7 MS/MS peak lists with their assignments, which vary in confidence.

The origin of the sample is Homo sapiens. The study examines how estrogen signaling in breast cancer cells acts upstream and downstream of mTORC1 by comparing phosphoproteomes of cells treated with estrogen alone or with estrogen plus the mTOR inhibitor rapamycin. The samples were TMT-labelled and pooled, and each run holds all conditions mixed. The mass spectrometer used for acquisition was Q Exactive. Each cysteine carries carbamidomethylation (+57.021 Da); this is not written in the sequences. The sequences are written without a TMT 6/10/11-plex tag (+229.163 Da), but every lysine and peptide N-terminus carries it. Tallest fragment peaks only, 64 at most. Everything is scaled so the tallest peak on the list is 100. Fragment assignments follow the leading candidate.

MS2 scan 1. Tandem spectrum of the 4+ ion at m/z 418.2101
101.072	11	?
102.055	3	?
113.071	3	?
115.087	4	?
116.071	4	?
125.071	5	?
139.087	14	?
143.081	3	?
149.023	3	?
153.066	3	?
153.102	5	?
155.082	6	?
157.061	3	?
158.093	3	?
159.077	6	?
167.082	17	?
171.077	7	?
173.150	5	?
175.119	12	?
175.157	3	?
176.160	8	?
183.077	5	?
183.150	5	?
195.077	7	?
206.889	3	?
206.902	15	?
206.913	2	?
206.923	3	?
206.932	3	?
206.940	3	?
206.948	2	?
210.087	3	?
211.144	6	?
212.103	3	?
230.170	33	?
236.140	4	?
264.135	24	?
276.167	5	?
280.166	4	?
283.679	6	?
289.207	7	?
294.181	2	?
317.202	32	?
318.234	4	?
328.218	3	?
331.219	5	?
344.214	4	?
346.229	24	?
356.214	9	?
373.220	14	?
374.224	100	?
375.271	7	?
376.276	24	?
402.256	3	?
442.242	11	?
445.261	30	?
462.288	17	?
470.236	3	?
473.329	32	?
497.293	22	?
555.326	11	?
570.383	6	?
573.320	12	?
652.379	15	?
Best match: not identified
Precursor neutral mass: 1668.811 Da

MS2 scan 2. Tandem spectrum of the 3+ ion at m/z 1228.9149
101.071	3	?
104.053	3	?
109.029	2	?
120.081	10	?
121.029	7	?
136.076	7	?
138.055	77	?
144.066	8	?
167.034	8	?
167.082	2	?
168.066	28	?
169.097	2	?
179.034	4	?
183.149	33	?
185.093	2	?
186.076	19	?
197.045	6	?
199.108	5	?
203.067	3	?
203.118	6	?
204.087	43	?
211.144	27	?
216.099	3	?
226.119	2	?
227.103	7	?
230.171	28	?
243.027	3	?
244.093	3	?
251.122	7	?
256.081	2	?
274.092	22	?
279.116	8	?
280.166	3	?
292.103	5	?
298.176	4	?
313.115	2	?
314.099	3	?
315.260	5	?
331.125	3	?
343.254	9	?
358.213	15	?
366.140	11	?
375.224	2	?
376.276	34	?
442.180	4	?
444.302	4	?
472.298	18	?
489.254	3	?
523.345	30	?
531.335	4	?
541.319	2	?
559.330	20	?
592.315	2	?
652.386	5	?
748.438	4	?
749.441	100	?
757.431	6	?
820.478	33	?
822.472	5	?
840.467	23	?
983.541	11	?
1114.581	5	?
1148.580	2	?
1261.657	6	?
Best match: unknown
Precursor neutral mass: 3683.723 Da

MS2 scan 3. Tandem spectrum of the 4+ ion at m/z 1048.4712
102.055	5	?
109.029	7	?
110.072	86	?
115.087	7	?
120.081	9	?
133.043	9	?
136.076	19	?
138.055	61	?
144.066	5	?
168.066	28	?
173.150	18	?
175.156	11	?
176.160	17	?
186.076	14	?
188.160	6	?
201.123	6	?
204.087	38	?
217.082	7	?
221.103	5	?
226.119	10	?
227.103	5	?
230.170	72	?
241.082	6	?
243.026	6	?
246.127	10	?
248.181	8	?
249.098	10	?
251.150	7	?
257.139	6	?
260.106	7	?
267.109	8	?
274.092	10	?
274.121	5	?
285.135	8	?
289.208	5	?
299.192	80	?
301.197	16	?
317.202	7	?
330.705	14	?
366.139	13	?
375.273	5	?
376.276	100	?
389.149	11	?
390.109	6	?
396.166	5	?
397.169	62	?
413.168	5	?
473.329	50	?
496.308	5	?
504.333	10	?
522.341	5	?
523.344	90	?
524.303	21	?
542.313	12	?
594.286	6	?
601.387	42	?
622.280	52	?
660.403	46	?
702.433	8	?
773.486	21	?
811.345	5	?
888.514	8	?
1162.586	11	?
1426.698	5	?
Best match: unassigned
Precursor neutral mass: 4189.856 Da

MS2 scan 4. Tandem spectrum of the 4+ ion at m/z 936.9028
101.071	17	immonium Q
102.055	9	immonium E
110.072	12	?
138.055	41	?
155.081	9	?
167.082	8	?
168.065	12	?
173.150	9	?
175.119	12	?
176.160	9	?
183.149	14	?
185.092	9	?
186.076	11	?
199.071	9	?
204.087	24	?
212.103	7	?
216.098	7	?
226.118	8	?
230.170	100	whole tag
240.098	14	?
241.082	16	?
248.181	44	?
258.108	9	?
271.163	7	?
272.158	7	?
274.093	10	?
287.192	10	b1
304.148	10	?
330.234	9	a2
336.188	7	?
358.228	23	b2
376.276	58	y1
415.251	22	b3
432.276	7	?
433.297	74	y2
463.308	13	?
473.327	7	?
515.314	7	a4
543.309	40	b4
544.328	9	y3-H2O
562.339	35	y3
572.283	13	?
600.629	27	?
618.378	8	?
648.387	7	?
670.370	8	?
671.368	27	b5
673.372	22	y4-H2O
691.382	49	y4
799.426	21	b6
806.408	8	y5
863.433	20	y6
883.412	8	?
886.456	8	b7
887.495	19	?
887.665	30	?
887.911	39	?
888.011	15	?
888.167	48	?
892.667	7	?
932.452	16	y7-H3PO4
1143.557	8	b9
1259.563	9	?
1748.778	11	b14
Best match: GAGQQQSQEMMEVDRRVES(+79.97)EES(+79.97)GDEEGK as its M+1 isotope [0.99]
Precursor neutral mass: 3743.582 Da (M+1 peak)

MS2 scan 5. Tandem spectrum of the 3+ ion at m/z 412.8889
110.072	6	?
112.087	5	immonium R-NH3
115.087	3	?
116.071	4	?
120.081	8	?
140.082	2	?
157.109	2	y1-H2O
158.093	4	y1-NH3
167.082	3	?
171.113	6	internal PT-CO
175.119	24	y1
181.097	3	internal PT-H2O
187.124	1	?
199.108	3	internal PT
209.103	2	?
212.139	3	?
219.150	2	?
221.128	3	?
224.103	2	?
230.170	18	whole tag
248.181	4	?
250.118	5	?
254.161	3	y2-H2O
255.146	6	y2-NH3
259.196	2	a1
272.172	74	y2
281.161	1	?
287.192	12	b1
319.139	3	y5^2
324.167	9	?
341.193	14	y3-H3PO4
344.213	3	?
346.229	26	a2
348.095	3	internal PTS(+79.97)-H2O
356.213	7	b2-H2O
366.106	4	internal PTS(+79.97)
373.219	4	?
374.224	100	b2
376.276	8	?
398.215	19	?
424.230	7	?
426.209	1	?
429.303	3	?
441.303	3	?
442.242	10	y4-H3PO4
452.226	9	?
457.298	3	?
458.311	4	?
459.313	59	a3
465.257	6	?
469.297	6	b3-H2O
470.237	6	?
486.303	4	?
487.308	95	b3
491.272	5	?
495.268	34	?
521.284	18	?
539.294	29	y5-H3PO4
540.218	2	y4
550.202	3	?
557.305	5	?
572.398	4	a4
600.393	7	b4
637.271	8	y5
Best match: GSLLPTS(+79.97)PR [0.98]
Precursor neutral mass: 1235.645 Da

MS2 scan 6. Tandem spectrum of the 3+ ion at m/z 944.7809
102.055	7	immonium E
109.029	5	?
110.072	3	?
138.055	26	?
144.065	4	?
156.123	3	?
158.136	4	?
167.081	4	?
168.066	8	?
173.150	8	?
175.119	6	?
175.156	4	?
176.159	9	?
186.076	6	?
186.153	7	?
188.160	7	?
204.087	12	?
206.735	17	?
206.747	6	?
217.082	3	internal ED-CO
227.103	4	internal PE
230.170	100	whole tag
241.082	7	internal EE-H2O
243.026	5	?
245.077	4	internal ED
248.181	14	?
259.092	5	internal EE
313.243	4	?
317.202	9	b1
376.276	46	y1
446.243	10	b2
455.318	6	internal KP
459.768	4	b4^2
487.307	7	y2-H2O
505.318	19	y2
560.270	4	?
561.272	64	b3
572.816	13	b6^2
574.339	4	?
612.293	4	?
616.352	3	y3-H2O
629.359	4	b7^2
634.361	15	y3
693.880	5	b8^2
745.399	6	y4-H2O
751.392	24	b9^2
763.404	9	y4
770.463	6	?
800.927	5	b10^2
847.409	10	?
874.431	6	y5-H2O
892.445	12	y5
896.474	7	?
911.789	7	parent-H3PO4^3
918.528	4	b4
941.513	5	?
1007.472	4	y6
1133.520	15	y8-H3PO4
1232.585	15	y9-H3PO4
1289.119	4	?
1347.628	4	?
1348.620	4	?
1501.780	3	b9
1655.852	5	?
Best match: SEDKPEIEDVGS(+79.97)DEEEEK as its M+1 isotope [0.99]
Precursor neutral mass: 2831.321 Da (M+1 peak)

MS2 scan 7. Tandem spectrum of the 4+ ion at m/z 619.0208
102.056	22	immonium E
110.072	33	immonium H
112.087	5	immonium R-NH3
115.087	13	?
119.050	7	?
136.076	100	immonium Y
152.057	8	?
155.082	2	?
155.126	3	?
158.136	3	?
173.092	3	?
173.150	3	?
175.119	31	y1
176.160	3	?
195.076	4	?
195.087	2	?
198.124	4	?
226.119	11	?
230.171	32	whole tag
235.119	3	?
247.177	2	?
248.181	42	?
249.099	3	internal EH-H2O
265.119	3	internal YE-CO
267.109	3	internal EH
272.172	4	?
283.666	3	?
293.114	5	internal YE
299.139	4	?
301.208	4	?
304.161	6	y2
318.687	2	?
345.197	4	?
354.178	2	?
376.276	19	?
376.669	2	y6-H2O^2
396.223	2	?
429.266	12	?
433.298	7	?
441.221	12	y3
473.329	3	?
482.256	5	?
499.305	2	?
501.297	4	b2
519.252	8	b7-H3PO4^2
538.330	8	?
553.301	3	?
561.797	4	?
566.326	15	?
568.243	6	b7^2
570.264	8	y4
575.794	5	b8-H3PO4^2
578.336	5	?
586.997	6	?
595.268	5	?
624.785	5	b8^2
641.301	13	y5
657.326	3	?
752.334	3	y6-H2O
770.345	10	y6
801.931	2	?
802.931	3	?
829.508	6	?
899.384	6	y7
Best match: RDSS(+79.97)HNELYYEEAEHER [0.55]; alternatively RDS(+79.97)SHNELYYEEAEHER [0.40]
Precursor neutral mass: 2472.054 Da